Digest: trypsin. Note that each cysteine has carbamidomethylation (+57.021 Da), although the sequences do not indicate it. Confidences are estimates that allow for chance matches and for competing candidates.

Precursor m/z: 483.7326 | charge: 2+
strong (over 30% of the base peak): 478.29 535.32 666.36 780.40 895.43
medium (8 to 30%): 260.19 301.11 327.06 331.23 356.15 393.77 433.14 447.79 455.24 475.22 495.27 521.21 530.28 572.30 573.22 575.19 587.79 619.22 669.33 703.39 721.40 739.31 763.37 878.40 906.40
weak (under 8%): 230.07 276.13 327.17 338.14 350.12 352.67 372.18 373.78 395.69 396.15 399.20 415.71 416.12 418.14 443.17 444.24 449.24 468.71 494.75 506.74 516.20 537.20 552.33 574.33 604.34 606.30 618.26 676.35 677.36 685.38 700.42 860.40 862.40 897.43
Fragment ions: 260.19 [y(2) +LK], 331.23 [y(3) +A], 478.29 [y(4) +F], 535.32 [y(5) +G], 666.36 [y(6) +M], 780.40 [y(7) +N], 895.43 [y(8) +D], 301.11 [b(3) +ADN], 763.37 [y(7)-17], 878.40 [y(8)-17], 619.22 [b(6)-17], 475.22 [prec-17^2+], 230.07 [internal-DN], 276.13 [internal-GFA], 418.14 [internal-DNMG]
Peptide: ADNMGFALK - 99%
Modifications: none
Formula: C42H67N11O13S
Monoisotopic mass: 965.4641 Da
Precursor error: -13.9 ppm
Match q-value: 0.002